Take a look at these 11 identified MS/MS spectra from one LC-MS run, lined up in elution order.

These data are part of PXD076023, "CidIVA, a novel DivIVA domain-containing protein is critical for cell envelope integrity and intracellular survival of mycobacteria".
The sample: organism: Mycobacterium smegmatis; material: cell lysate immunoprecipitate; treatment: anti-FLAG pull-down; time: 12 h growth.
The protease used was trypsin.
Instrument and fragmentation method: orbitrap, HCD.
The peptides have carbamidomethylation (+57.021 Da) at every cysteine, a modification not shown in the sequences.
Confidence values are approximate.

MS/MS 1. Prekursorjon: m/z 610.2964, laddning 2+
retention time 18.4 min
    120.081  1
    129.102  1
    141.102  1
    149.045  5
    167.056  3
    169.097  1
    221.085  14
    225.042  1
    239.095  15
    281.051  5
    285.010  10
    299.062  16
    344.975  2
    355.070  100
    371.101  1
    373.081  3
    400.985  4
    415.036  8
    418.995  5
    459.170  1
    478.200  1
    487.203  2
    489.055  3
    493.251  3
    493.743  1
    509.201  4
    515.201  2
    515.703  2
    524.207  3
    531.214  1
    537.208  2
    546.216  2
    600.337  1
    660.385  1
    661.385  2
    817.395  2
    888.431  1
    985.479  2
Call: YAPALDNYHR (high, 90%)
Modifications: none; Calculated monoisotopic mass: 1218.5782 Da
Ions assigned:
y8 2+: 493.25
y6: 817.40
y7: 888.43
y8: 985.48

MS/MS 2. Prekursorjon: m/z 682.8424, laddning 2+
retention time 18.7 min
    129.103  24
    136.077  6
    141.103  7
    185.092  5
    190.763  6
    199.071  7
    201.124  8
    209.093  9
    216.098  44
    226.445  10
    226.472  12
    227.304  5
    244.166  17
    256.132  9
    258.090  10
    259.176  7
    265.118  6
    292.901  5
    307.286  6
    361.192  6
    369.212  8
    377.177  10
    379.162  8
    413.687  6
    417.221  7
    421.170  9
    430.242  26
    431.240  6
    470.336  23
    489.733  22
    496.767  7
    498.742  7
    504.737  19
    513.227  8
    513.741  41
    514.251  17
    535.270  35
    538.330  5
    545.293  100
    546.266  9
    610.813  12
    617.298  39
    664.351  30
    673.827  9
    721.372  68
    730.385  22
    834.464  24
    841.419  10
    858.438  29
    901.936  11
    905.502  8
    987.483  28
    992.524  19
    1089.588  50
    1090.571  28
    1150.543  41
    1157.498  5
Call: GSMPSALGPHPSAR (very high, 99%)
Modifications: none; Calculated monoisotopic mass: 1363.6667 Da
Ions assigned:
b3-H2O: 258.09
y7 2+: 361.19
internal PSAL: 369.21
y4: 430.24
y10 2+: 496.77
y11 2+: 545.29
y12 2+: 610.81
y6: 664.35
precursor-H2O 2+: 673.83
y7: 721.37
y8: 834.46
y9: 905.50
y10: 992.52
y11: 1089.59

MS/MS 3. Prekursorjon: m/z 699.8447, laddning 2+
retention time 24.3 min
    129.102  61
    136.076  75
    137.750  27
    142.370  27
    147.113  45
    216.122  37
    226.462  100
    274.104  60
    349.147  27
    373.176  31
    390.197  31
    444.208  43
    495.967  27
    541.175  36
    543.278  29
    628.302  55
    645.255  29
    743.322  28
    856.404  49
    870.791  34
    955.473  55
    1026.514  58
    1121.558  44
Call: TGDVAVIDAGGMHR (high, 90%)
Modifications: none; Calculated monoisotopic mass: 1397.6721 Da
Ions assigned:
b3: 274.10
b4: 373.18
b5: 444.21
b6: 543.28
y6: 628.30
y7: 743.32
y8: 856.40
y9: 955.47
y10: 1026.51

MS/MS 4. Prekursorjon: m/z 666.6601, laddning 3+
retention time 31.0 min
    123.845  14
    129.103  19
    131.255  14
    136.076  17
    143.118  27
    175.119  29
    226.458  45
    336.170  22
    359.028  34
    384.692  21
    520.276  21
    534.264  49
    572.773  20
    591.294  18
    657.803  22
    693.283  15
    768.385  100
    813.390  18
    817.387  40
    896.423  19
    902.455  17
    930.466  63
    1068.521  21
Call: SERPAFELHYPHMVER (high, 90%)
Modifications: none; Calculated monoisotopic mass: 1996.9578 Da
Ions assigned:
immonium Y: 136.08
y1: 175.12
y5 2+: 336.17
y6 2+: 384.69
y4: 534.26
y9 2+: 591.29
y6: 768.39
y13 2+: 813.39
b7: 817.39
b8: 930.47
y8: 1068.52

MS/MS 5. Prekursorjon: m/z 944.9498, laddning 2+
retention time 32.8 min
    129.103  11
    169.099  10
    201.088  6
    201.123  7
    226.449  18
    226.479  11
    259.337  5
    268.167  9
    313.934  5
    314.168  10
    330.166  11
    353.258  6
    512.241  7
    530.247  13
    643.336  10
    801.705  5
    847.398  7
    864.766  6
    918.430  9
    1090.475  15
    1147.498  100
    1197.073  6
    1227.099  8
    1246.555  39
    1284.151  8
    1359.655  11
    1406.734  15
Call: AEISELVGGDASENAAEAR (high, 90%)
Modifications: none; Calculated monoisotopic mass: 1887.8810 Da
Ions assigned:
b2: 201.09
internal IS: 201.12
b3: 314.17
internal EIS: 330.17
b5-H2O: 512.24
b5: 530.25
b6: 643.34
y8: 847.40
y9: 918.43
y11: 1090.48
y12: 1147.50
y13: 1246.56
y14: 1359.66

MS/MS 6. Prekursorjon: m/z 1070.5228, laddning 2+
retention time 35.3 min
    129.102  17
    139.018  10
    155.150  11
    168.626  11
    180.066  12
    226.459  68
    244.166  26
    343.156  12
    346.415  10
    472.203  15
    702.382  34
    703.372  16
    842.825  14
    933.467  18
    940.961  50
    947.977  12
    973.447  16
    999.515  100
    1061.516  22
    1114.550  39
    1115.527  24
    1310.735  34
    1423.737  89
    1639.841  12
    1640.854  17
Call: ASSPASSEPIVDPEAPITSER (high, 90%)
Modifications: none; Calculated monoisotopic mass: 2139.0332 Da
Ions assigned:
b4: 343.16
internal PASSE: 472.20
y6: 702.38
y13-H2O 2+: 703.37
y18 2+: 947.98
y9: 999.52
precursor-H2O 2+: 1061.52
y10: 1114.55
y13: 1423.74
y15: 1639.84
y15 M+1: 1640.85

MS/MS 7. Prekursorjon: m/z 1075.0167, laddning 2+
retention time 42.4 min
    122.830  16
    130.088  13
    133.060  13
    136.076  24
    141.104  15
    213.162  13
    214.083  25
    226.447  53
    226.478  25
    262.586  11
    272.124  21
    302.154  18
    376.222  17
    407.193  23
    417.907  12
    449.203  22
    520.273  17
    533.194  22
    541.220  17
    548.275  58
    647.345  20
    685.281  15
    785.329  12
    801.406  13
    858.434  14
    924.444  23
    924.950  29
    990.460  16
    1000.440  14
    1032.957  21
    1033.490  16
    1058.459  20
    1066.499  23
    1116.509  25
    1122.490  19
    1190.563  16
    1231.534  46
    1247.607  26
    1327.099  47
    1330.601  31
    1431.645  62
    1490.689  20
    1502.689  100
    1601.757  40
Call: VGDYLVATVDDSTHQMEIR (high, 90%)
Modifications: none; Calculated monoisotopic mass: 2148.0157 Da
Ions assigned:
immonium Y: 136.08
b3: 272.12
internal YLV: 376.22
internal GDYL: 449.20
a5: 520.27
b5: 548.28
b6: 647.35
b8-H2O: 801.41
precursor-NH3 2+: 1066.50
y9: 1116.51
y10: 1231.53
y11: 1330.60
y12: 1431.65
y13: 1502.69
b15: 1601.76

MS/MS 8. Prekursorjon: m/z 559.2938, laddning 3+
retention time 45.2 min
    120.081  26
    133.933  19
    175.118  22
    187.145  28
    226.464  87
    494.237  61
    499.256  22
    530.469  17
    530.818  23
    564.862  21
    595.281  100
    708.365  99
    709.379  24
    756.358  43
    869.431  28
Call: VAQEAGAELVLTGFDR (high, 90%)
Modifications: none; Calculated monoisotopic mass: 1674.8577 Da
Ions assigned:
immonium F: 120.08
y1: 175.12
y4: 494.24
b5: 499.26
y5: 595.28
y6: 708.37
b8: 756.36
b9: 869.43

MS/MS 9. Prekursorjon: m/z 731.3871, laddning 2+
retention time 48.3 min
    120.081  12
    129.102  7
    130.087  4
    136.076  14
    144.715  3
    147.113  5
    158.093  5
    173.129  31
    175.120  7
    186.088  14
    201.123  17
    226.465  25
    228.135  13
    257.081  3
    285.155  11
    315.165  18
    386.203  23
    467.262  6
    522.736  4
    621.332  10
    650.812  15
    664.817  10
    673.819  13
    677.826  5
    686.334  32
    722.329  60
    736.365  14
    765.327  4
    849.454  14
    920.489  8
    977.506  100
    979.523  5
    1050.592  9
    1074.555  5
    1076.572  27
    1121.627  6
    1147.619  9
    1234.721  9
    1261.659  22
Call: TVNAVGALDEVFAR (very high, 99%)
Modifications: none; Calculated monoisotopic mass: 1460.7623 Da
Ions assigned:
immonium F: 120.08
y1-NH3: 158.09
a2: 173.13
y1: 175.12
internal NA: 186.09
b2: 201.12
internal AVG: 228.14
internal VNA: 285.16
b3: 315.17
b4: 386.20
b5-H2O: 467.26
y5: 621.33
y6: 736.37
y7: 849.45
y8: 920.49
y9: 977.51
y10: 1076.57
y11: 1147.62
y12: 1261.66

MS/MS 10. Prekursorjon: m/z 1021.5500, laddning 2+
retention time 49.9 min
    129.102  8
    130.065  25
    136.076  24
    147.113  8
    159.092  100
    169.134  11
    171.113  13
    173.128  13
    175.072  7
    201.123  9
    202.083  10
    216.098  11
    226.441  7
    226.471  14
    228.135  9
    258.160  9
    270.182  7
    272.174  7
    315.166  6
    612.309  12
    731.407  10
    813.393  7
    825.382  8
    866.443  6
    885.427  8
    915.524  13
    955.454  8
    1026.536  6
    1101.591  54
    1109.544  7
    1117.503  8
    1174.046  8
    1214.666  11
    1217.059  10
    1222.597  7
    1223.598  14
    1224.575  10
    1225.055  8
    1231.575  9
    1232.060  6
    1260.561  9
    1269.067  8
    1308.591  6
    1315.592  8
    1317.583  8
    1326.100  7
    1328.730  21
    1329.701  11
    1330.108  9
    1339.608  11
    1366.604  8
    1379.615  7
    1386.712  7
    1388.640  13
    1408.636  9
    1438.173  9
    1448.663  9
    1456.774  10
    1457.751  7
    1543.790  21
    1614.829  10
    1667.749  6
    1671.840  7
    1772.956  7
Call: AVVTGASQNIGEALATELAAR (very high, 99%)
Modifications: none; Calculated monoisotopic mass: 2041.0804 Da
Ions assigned:
b2: 171.11
internal GAS: 216.10
b3: 270.18
y7: 731.41
y9: 915.52
y11: 1101.59
b12-H2O: 1109.54
y12: 1214.67
y13: 1328.73
y14: 1456.77
y15: 1543.79
y16: 1614.83
y17: 1671.84

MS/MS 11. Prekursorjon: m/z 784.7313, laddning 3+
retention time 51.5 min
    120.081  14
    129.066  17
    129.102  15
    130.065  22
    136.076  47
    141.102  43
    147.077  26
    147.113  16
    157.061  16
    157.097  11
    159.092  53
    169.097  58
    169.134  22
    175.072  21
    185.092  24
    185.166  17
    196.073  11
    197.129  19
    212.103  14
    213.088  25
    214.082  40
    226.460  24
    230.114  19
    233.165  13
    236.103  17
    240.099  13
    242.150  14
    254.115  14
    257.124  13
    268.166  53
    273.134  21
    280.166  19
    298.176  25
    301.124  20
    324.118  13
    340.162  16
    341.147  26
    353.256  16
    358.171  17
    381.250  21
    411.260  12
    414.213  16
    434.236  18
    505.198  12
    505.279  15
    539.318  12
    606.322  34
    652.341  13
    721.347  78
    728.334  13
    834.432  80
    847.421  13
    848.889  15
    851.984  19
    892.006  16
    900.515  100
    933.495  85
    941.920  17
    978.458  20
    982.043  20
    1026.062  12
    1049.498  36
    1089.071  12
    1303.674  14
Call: FLSELEQMAPSSVVIDTAATSR (high, 90%)
Modifications: none; Calculated monoisotopic mass: 2351.1679 Da
Ions assigned:
immonium F: 120.08
a2: 233.17
y4: 434.24
y5: 505.28
y6: 606.32
y13 2+: 652.34
y7: 721.35
y8: 834.43
b7: 847.42
y9: 933.50
b8: 978.46
b9: 1049.50
y13: 1303.67